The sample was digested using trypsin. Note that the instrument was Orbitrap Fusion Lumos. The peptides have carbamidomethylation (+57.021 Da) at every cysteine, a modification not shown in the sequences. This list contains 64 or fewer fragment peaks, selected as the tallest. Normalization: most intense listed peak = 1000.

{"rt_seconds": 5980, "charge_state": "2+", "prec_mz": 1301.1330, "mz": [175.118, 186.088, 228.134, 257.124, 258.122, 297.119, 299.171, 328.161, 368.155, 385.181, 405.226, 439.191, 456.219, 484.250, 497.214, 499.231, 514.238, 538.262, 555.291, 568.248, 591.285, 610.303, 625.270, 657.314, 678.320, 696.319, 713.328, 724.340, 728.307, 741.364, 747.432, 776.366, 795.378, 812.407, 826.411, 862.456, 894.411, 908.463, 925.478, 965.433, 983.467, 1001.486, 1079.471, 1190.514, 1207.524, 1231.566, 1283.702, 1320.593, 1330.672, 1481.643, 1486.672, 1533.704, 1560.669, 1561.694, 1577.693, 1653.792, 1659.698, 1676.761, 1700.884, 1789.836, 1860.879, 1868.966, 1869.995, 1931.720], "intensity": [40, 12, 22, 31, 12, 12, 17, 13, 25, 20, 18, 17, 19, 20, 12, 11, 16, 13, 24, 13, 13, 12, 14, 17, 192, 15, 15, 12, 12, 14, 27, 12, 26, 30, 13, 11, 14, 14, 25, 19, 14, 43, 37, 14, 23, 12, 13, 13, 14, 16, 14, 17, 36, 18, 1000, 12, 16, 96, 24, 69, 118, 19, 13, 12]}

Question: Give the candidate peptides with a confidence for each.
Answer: VQANAAWALVPCIQNATDSGEMVR
Confidence: secure
Alternatives: none in contention

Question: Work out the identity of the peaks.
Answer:
  1577.693 y14
  678.320 y6
  1860.879 y17
  1676.761 y15
  1789.836 y16
  175.118 y1
  1079.471 y10
  1560.669 y14-NH3
  257.124 internal ANA
  812.407 b8
  795.378 b8-NH3
  925.478 b9
  555.291 b6
  1207.524 y11
  228.134 b2
  385.181 internal QANA
  484.250 b5
  965.433 y9
  405.226 y3
  299.171 b3
  741.364 b7
  908.463 b9-NH3
  1190.514 y11-NH3
  894.411 y8
  1320.593 y12
  328.161 internal ANAA
  591.285 y5
  538.262 b6-NH3
  258.122 internal AW
  724.340 b7-NH3
  499.231 internal PCIQ

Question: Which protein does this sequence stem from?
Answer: Armadillo repeat-containing domain-containing protein (g.29962, A0A1B6G3K0, Cuerna arida), residues 293 to 316.